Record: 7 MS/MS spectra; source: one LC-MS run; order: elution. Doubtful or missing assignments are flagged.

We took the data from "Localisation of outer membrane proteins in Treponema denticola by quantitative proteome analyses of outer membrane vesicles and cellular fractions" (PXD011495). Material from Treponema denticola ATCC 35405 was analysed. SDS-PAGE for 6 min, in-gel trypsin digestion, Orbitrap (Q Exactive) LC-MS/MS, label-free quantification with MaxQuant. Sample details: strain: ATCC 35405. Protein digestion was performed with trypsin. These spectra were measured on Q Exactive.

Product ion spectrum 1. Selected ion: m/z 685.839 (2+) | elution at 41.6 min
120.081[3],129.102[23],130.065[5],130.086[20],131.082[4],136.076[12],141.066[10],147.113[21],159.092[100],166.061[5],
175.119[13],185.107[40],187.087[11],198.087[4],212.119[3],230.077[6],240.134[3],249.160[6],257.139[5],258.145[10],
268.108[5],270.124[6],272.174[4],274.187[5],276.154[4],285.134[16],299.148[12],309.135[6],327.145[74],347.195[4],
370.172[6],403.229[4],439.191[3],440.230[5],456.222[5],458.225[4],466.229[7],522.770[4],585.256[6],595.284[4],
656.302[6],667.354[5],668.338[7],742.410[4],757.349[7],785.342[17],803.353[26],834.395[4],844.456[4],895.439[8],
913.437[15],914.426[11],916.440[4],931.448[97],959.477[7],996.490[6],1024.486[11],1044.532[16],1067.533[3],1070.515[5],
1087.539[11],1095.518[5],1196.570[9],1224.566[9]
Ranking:
* [+26.0157]-GGWLPSRDEAEK, probability 0.80
Fragment ions: 129.102 y1-H2O; 130.086 y1-NH3; 141.066 b2; 147.113 y1; 159.092 W immonium; 258.145 y2-H2O; 276.154 y2; 299.148 a3; 309.135 b3-H2O; 327.145 b3; 347.195 y3; 440.230 b4; 456.222 internal PSRD; 458.225 y4-H2O; 466.229 y8 2+; 522.770 y9 2+; 656.302 internal PSRDEA; 834.395 y7; 895.439 b8; 913.437 y8-H2O; 914.426 y8-NH3; 931.448 y8; 996.490 a9; 1024.486 b9; 1044.532 y9; 1067.533 a10; 1095.518 b10; 1196.570 a11; 1224.566 b11

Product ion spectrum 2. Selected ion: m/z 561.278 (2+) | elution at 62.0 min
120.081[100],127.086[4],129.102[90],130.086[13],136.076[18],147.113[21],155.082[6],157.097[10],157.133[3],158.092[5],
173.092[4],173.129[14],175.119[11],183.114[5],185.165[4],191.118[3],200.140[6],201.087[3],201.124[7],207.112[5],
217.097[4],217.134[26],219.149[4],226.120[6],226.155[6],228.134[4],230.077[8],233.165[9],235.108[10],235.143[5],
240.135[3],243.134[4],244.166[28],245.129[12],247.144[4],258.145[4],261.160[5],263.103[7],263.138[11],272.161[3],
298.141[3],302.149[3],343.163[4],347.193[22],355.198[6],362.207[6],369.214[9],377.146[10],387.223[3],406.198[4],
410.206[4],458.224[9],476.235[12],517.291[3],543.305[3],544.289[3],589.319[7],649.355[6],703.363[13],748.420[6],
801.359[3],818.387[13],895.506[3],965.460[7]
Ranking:
* GVFDNLEGE[+14.0157]K, probability 0.85
Fragment ions: 120.081 F immonium; 129.102 a2; 130.086 y1-NH3; 147.113 y1; 157.097 b2; 173.092 internal GE[+14.0157]-CO; 200.140 internal NL-CO; 201.087 internal GE[+14.0157]; 219.149 internal VF-CO; 228.134 internal NL; 230.077 internal DN; 235.108 internal FD-CO; 243.134 internal LE; 247.144 internal VF; 263.103 internal FD; 272.161 y2-H2O; 343.163 internal DNL; 347.193 y3; 377.146 internal FDN; 458.224 y4-H2O; 476.235 y4; 589.319 y5; 703.363 y6; 801.359 y7-NH3; 818.387 y7; 965.460 y8

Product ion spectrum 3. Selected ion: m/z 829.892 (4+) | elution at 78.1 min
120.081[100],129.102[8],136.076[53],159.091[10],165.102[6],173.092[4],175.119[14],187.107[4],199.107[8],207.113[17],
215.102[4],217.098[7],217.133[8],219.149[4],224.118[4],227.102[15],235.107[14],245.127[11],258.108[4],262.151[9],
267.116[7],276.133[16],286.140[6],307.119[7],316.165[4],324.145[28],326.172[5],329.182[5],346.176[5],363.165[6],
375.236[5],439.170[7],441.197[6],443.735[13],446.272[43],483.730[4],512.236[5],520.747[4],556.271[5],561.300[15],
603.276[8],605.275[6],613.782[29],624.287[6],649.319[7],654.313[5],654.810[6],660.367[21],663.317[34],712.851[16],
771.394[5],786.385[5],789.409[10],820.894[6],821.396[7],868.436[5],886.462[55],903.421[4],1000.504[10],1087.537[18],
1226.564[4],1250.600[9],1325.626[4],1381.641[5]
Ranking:
* WHDGKPFTAADVVFSFQ[+0.9840]MYSNPEVDALSR isolated at M+1, probability 0.65
* WHDGKPFTAADVVFSFQMYSNPEVDALSR isolated at M+2, probability 0.25
Either deamidation, or the instrument picked a heavier isotope.
Fragment ions for the leading candidate: 120.081 F immonium; 136.076 Y immonium; 159.091 W immonium; 173.092 internal TA; 175.119 y1; 187.107 internal DV-CO; 199.107 internal PE-CO; 207.113 internal FS-CO; 215.102 internal DV; 217.098 internal FS-H2O; 227.102 internal PE; 235.107 internal FS; 245.127 y2-NH3; 258.108 internal AAD; 262.151 y2; 286.140 internal ADV; 324.145 b2; 326.172 internal PEV; 346.176 internal PFT; 375.236 y3; 439.170 b3; 441.197 internal PEVD; 443.735 y8 2+; 446.272 y4; 512.236 b9-NH3 2+; 520.747 b9 2+; 556.271 b10 2+; 561.300 y5; 603.276 internal PFTAAD; 605.275 b11-NH3 2+; 613.782 b11 2+; 624.287 b5; 654.313 b12-H2O 2+; 654.810 b12-NH3 2+; 660.367 y6; 663.317 b12 2+; 712.851 b13 2+; 771.394 y7-H2O; 786.385 b14 2+; 789.409 y7; 820.894 b15-H2O 2+; 821.396 b15-H2O 2+ iso1; 886.462 y8; 1000.504 y9; 1087.537 y10; 1226.564 b11; 1250.600 y11; 1325.626 b12; 1381.641 y12

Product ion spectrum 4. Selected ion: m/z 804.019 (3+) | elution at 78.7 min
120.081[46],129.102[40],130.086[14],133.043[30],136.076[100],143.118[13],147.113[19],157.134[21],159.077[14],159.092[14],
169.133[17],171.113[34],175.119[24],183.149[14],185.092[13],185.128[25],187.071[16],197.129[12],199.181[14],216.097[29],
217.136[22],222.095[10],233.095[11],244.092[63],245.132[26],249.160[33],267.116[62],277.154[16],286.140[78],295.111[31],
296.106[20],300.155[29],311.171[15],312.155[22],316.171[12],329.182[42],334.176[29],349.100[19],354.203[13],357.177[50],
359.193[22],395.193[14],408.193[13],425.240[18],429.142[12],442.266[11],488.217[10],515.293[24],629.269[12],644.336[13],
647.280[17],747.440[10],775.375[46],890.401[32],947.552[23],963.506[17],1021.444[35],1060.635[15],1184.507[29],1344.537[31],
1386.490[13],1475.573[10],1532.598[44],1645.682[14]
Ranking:
* IGDALMYLGMC[+57.0215]YMDMERPDK isolated at M+1, probability 0.99
Fragment ions: 129.102 y1-H2O; 130.086 y1-NH3; 133.043 C(cam) immonium; 136.076 Y immonium; 143.118 a2; 147.113 y1; 171.113 b2; 244.092 internal GDA; 286.140 b3; 300.155 internal DAL; 316.171 internal ALM; 329.182 a4; 334.176 internal YLG; 349.100 internal GMC[+57.0215]; 357.177 b4; 359.193 y3; 408.193 internal LMY; 515.293 y4; 644.336 y5; 775.375 y6; 890.401 y7; 1021.444 y8; 1184.507 y9; 1344.537 y10; 1475.573 y11; 1532.598 y12; 1645.682 y13

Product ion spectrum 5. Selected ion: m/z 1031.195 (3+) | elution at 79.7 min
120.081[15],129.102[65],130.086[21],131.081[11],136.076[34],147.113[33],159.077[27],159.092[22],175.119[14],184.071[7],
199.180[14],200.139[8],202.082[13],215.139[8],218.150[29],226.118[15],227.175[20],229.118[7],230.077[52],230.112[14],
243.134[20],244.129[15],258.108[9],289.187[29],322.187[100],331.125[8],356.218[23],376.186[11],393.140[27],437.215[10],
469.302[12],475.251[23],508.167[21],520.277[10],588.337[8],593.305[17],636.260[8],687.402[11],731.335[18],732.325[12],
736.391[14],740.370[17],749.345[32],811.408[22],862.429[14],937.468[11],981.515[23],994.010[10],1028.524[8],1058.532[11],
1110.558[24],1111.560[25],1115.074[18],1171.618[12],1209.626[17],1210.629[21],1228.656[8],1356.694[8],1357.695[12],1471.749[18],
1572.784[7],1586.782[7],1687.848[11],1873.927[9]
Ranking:
* NDYDKLILEIWTDSTVRPEDVLGEAAK isolated at M+1, probability 0.99
Fragment ions: 129.102 y1-H2O; 130.086 y1-NH3; 136.076 Y immonium; 147.113 y1; 159.092 W immonium; 199.180 internal LI-CO; 200.139 y2-H2O; 202.082 a2; 215.139 internal LE-CO; 218.150 y2; 227.175 internal LI; 230.077 b2; 243.134 internal LE; 244.129 internal DK; 258.108 internal GEA; 289.187 y3; 356.218 internal ILE; 393.140 b3; 469.302 internal LILE; 475.251 y5; 508.167 b4; 520.277 internal YDKL; 588.337 y6; 636.260 b5; 687.402 y7; 731.335 b6-H2O; 732.325 b6-NH3; 736.391 y14 2+; 749.345 b6; 862.429 b7; 937.468 y17 2+; 994.010 y18 2+; 1028.524 y10; 1058.532 y19 2+; 1115.074 y20 2+; 1171.618 y21 2+; 1687.848 y16; 1873.927 y17

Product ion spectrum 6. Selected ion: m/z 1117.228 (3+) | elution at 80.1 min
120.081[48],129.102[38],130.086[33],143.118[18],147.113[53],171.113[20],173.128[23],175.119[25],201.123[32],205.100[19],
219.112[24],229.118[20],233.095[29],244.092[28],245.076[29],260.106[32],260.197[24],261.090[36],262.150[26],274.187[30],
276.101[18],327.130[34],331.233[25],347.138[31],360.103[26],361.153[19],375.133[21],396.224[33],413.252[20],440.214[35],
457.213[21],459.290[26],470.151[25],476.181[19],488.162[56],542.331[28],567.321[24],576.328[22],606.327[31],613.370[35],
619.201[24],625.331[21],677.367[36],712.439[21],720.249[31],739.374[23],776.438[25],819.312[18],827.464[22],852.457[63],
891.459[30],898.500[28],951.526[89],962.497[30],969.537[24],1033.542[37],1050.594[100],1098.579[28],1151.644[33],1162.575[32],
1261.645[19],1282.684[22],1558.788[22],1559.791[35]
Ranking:
* KGINPDNIVVTMQDEDVFAVEAADVAM[+15.9949]QAIK isolated at M+2, probability 0.98
Fragment ions: 120.081 F immonium; 129.102 y1-H2O; 130.086 y1-NH3; 143.118 internal GI-CO; 147.113 y1; 171.113 internal GI; 173.128 internal VT-CO; 201.123 internal VT; 205.100 internal TM-CO; 219.112 internal FA; 229.118 internal VE; 233.095 internal TM; 244.092 internal QD; 245.076 internal DE; 260.106 internal MQ; 260.197 y2; 276.101 internal M[+15.9949]Q; 327.130 internal NPD; 331.233 y3; 347.138 internal AM[+15.9949]Q; 360.103 internal DED; 361.153 internal TMQ; 375.133 internal MQD; 396.224 b4-NH3; 413.252 b4; 440.214 internal INPD; 459.290 y4; 476.181 internal TMQD; 488.162 internal QDED; 542.331 y5-CH4SO; 567.321 b11-H2O 2+; 576.328 b11 2+; 606.327 y5; 613.370 y6-CH4SO; 625.331 b6; 677.367 y6; 712.439 y7-CH4SO; 739.374 b7; 776.438 y7; 827.464 y8-CH4SO; 852.457 b8; 891.459 y8; 898.500 y9-CH4SO; 951.526 b9; 962.497 y9; 969.537 y10-CH4SO; 1033.542 y10; 1050.594 b10; 1098.579 y11-CH4SO; 1151.644 b11; 1162.575 y11; 1261.645 y12; 1282.684 b12

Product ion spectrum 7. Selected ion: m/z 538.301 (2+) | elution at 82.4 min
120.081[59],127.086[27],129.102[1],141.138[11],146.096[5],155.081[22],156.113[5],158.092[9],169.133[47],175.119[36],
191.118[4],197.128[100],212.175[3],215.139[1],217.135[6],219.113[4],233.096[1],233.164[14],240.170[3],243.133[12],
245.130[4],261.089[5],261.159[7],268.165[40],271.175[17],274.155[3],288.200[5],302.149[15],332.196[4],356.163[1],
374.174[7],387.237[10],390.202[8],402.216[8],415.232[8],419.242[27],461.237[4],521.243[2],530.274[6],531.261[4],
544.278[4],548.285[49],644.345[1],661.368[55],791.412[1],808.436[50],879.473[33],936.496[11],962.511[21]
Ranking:
* [+26.0157]-IGAFIEMLR, probability 0.90
Fragment ions: 120.081 F immonium; 158.092 y1-NH3; 169.133 a2; 175.119 y1; 191.118 internal AF-CO; 197.128 b2; 215.139 internal IE-CO; 217.135 internal ML-CO; 219.113 internal AF; 233.096 internal EM-CO; 233.164 internal FI-CO; 240.170 a3; 243.133 internal IE; 245.130 internal ML; 261.089 internal EM; 261.159 internal FI; 268.165 b3; 271.175 y2-NH3; 288.200 y2; 332.196 internal AFI; 356.163 internal IEM-H2O; 374.174 internal IEM; 387.237 a4; 390.202 internal FIE; 402.216 y3-NH3; 415.232 b4; 419.242 y3; 461.237 internal AFIE; 521.243 internal FIEM; 530.274 y4-H2O; 531.261 y4-NH3; 548.285 y4; 644.345 y5-NH3; 661.368 y5; 791.412 y6-NH3; 808.436 y6; 879.473 y7; 936.496 y8